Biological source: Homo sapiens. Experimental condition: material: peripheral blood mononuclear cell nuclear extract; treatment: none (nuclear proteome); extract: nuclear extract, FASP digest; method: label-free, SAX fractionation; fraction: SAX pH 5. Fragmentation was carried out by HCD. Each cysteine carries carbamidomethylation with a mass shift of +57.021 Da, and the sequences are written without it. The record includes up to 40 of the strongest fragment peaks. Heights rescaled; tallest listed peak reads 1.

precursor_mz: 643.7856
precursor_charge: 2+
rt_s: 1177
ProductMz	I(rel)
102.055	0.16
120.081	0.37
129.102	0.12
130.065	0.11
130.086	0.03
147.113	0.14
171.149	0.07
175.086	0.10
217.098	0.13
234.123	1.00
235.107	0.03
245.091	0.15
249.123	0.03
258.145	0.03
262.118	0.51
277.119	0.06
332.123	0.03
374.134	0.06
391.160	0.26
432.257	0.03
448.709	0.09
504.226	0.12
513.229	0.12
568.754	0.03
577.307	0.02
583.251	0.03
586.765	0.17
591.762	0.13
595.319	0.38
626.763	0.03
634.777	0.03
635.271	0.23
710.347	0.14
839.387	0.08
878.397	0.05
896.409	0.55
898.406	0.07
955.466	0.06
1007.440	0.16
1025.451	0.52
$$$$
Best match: NFEGEDYREK (99%)
PTMs: none
Theoretical neutral mass: 1285.5575 Da
Explained intensity: 87%
Bond coverage: 8 of 9
Observed mass: 1285.557 Da
Fragment ions:
y1+: 147.113
y3+: 432.257
y4+: 595.319
y5+: 710.347
y6+: 839.387
y7+: 896.409
y7++: 448.709
y8+: 1025.451
y8++: 513.229
y9++: 586.765
b2+: 262.118
b3+: 391.160
y1-H2O+: 129.102
y1-NH3+: 130.086
y2-H2O+: 258.145
y4-H2O+: 577.307
y7-H2O+: 878.397
y8-H2O+: 1007.440
y8-H2O++: 504.226
b2-NH3+: 245.091
b3-NH3+: 374.134
a2+: 234.123
p-H2O++: 634.777
p-NH3++: 635.271
FE-CO internal: 249.123
FE internal: 277.119
imm E: 102.055
imm F: 120.081